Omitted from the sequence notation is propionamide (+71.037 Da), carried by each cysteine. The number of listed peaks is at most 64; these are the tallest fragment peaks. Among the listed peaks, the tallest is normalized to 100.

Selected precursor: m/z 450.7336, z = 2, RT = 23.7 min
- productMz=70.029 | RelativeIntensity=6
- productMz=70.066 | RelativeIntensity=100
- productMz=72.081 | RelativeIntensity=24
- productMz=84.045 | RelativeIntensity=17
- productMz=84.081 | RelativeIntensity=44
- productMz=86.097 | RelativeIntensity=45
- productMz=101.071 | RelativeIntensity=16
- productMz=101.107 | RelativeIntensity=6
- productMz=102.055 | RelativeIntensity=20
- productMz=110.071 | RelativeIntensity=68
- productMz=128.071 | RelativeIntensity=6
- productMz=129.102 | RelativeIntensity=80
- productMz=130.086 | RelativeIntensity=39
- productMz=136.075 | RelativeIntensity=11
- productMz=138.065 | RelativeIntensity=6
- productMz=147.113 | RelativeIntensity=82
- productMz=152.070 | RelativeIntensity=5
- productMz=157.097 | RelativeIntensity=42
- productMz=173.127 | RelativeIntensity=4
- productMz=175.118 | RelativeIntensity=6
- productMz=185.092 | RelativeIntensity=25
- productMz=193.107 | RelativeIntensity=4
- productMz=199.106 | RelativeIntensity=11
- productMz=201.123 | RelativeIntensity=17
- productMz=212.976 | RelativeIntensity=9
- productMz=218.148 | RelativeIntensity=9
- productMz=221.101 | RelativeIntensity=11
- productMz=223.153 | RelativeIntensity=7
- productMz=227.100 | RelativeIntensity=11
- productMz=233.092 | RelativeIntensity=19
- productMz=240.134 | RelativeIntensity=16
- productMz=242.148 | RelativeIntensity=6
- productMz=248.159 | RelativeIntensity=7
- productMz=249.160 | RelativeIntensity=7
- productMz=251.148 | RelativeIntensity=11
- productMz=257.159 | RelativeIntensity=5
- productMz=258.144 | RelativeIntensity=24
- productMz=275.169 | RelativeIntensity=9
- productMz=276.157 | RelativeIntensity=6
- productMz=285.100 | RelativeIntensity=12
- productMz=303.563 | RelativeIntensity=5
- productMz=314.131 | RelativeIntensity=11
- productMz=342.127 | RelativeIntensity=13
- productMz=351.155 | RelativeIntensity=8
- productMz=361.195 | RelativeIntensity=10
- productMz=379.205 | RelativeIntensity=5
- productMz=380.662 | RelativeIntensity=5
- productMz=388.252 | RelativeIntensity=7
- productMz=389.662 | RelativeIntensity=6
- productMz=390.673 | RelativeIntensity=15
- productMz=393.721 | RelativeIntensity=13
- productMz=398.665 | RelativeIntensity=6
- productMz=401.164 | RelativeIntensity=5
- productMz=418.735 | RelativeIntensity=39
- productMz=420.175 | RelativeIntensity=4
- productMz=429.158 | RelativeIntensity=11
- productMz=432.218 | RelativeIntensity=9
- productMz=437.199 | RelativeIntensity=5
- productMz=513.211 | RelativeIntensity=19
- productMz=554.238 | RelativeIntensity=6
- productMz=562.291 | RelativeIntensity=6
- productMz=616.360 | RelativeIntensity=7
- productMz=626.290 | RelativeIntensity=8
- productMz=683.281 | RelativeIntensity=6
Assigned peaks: 147.113 y1 +K, 275.169 y2 +Q, 388.252 y3 +L, 616.360 y5 +LD, 285.100 b2 +HM[Oxidation], 513.211 b4 +LD, 626.290 b5 +L, 129.102 y1-H2O, 130.086 y1-NH3, 257.159 y2-H2O, 258.144 y2-NH3, 221.101 b2-CH4SO, 562.291 b5-CH4SO, 84.045 imm(Q-NH3), 84.081 imm(K-NH3), 86.097 imm(L/I), 101.071 imm(Q), 101.107 imm(K), 110.071 imm(H)
Peptide matches: {"HM[Oxidation]LDLQK": "98%"}
Formula: C38H65N11O12S
Calculated mass: 899.4535 Da
Mass error: -0.9 ppm
Matched intensity: 46%
Bonds covered: 4 of 6
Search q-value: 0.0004
Source protein: Endophilin-B2 (SH3GLB2, Q08DK5)
Protein's organism: Bos taurus
Neutral mass: 899.453 Da

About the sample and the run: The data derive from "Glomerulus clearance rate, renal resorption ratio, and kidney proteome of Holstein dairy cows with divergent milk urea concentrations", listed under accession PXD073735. The sample was sourced from Bos taurus. Proteins were cut into peptides with trypsin. Instrument: Q Exactive HF.